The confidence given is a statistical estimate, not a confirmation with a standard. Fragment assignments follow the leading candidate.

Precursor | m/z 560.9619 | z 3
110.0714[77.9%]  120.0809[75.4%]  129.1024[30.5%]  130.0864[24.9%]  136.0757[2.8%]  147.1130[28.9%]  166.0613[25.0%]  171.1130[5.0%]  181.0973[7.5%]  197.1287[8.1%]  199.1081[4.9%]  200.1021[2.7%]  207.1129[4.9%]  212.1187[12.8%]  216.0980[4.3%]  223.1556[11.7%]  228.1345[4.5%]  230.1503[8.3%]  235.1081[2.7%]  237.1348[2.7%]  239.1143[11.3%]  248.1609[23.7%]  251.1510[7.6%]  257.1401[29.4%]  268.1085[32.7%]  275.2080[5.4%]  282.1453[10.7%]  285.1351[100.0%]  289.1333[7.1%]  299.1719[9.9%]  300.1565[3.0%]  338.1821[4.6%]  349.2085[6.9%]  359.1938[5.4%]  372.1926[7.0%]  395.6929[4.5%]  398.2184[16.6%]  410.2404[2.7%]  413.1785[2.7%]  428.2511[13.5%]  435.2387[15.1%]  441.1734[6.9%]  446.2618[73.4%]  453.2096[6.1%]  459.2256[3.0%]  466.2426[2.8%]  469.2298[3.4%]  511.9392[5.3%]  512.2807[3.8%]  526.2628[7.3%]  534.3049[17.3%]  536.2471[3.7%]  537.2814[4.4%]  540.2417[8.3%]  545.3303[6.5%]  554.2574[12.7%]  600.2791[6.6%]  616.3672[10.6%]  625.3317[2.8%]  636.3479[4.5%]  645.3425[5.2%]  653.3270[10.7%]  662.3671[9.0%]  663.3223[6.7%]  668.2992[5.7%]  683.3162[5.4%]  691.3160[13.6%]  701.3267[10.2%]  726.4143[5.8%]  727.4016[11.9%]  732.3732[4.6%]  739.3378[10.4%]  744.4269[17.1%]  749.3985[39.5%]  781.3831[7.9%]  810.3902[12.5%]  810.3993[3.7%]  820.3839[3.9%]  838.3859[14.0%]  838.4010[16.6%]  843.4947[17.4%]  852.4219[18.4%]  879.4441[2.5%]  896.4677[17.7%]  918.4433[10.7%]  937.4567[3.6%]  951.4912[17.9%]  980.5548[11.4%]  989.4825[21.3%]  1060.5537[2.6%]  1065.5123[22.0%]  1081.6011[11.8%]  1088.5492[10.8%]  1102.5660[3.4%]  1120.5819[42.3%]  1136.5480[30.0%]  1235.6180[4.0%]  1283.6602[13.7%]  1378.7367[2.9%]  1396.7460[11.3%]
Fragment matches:
147.1130  y1
248.1609  y2
349.2085  y3
446.2618  y4
545.3303  y5
616.3672  y6
744.4269  y7
843.4947  y8
980.5548  y9
1081.6011  y10
1283.6602  y12
1396.7460  y13
511.9392  y14^3
285.1351  b2
398.2184  b3
600.2791  b5
701.3267  b6
838.3859  b7
937.4567  b8
469.2298  b8^2
1065.5123  b9
1136.5480  b10
1235.6180  b11
129.1024  y1-H2O
130.0864  y1-NH3
230.1503  y2-H2O
428.2511  y4-H2O
726.4143  y7-H2O
727.4016  y7-NH3
1378.7367  y13-H2O
683.3162  b6-H2O
257.1401  a2
810.3902  a7
171.1130  internal AV
181.0973  internal PT-H2O
197.1287  internal VP
199.1081  internal PT
200.1021  internal QA
223.1556  internal HI-CO
228.1345  internal VQ
237.1348  internal HV
239.1143  internal TH
251.1510  internal HI
282.1453  internal PTT-H2O
299.1719  internal VQA
300.1565  internal PTT
338.1821  internal HIS
441.1734  internal SDTH
453.2096  internal HISD
466.2426  internal THVQ
110.0714  immonium H
120.0809  immonium F
Ranked matches:
1. FHISDTHVQAVPTTK | 0.99
Intensity explained: 64%; Bonds covered: 13 of 14; Taxon: Homo sapiens

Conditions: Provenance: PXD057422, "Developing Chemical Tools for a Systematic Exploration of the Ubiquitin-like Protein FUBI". Species: Homo sapiens. The sample: strain: HEK293T; material: cell lysate pulldown; extract: neutravidin affinity pulldown. The digesting enzyme was trypsin. The mass spectrometer used for acquisition was Orbitrap Exploris 480. Where isotope peaks gave a fragment's charge, it was converted to its singly charged m/z.